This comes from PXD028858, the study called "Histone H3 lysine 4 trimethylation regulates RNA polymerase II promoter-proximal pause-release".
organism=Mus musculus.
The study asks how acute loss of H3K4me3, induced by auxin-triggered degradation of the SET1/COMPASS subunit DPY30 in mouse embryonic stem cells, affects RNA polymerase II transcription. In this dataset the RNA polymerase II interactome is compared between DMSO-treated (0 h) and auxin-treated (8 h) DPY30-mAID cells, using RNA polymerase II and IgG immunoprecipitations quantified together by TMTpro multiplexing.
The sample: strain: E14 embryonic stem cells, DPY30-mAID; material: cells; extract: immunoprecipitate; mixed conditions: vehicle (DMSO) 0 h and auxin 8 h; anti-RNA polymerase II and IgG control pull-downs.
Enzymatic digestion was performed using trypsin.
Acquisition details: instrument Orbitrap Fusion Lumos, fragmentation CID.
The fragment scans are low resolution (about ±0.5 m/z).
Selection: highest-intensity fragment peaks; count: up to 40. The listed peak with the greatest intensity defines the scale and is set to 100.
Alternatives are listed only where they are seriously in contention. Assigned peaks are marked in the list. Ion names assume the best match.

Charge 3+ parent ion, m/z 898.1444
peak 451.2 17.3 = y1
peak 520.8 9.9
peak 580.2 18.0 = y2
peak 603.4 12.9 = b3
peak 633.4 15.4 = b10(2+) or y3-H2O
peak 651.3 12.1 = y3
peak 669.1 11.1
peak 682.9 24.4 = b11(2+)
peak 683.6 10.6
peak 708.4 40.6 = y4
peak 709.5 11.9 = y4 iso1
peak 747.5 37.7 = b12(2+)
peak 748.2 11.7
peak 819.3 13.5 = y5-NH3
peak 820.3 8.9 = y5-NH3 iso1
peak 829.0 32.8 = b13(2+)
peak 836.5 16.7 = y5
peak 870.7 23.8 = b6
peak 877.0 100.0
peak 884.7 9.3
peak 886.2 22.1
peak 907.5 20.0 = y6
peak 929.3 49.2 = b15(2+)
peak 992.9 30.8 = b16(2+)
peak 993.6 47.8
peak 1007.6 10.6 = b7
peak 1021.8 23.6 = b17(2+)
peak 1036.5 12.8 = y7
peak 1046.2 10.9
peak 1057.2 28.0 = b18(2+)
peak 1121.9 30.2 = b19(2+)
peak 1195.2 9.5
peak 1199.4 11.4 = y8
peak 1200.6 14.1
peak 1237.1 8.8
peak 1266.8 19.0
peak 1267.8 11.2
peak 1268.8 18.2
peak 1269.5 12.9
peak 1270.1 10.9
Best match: (tmtpro)-QVAGPLHSNGVEYEAQGAEK(tmtpro)
Conf.: almost certain
Mods: a TMTpro tag on the N-terminus and a TMTpro tag on K20
Calculated monoisotopic mass: 2691.4113 Da
Share of listed intensity explained: 60%
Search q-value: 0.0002
Protein match: Sodium-coupled neutral amino acid transporter 4 (Slc38a4, Q8R1S9)
Protein positions: 301-320
Measured neutral mass: 2691.411 Da
Order not shown by the fragments: Q1-A3, G4-L6, S8-V11